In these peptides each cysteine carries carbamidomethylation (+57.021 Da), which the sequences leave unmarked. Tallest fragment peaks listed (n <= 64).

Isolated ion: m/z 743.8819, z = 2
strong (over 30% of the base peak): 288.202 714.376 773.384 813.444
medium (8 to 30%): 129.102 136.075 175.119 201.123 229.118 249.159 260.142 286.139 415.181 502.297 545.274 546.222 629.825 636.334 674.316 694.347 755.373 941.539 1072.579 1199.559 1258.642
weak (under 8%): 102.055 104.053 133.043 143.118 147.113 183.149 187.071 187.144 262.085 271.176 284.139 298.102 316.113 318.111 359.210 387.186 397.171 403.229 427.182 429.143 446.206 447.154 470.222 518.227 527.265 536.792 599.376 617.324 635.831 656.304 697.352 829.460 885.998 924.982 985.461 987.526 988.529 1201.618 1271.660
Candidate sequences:
#1 VEGEMKVPDVDIR, probability 99%
PTMs: none | Elemental formula: C63H107N17O22S | Theoretical neutral mass: 1485.7497 Da | Share of listed intensity explained: 83% | Protein's organism: Homo sapiens | Observed mass: 1485.749 Da
Fragment assignments:
102.06 immonium E
104.05 immonium M
175.12 y1
187.07 int EG
201.12 a2
229.12 b2
260.14 int MK
271.18 y2-NH3
286.14 b3
288.20 y2
298.10 int EGE-H2O
316.11 int EGE
318.11 int GEM
359.21 int MKV
387.19 a4
397.17 b4-H2O
403.23 y3
415.18 b4
427.18 int PDVD
446.21 int GEMK
447.15 int EGEM
502.30 y4
518.23 a5
536.79 y9 2+
546.22 b5
617.32 y5
629.83 y11 2+
656.30 b6-H2O
674.32 b6
694.35 y12 2+
697.35 y6-NH3
714.38 y6
755.37 b7-H2O
773.38 b7
813.44 y7
941.54 y8
985.46 b9
1072.58 y9
1199.56 b11
1201.62 y10
1258.64 y11

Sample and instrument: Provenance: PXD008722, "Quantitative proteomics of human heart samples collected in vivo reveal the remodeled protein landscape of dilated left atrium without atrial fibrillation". Organism of origin: Homo sapiens. The sample: material: right atrium biopsy; clinical group: mitral valve regurgitation; fraction: 1. Proteins were subjected to digestion with trypsin. The fragmentation method was HCD, and the measurements were made on Q Exactive.